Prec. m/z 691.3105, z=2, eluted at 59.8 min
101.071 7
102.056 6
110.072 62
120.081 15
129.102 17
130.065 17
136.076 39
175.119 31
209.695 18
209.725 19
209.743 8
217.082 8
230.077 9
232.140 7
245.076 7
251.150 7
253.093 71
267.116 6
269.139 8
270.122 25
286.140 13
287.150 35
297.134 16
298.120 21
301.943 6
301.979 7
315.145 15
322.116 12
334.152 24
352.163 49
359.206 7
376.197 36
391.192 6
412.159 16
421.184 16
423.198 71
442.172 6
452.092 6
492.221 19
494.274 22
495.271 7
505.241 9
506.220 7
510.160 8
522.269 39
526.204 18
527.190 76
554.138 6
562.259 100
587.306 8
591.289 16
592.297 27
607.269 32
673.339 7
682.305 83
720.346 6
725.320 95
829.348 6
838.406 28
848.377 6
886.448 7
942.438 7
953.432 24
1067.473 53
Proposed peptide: QWNDLYGEGGSR
Probability: 0.99
Modified residues: none
Calculated monoisotopic mass: 1380.6058 Da
Explained intensity: 49%
Bonds covered: 8 of 11
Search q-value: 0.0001
Measured neutral mass: 1380.606 Da
Marked peaks: y1 175.119; y4 376.197; y5 505.241; y6 562.259; y7 725.320; y8 838.406; y9 953.432; y10 1067.473; b2 315.145; b2-H2O 297.134; b2-NH3 298.120; b3-NH3 412.159; b4-H2O 526.204; b4-NH3 527.190; a1 101.071; a2 287.150; precursor-H2O²⁺ 682.305; ND internal 230.077; NDLY internal 506.220; immonium E 102.056; immonium Y 136.076

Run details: Sample organism: Arabidopsis thaliana. Recorded for this sample: strain: Columbia-0; genotype: wild type. enzyme=trypsin. The measurements used Q Exactive HF as the mass spectrometer and HCD for fragmentation.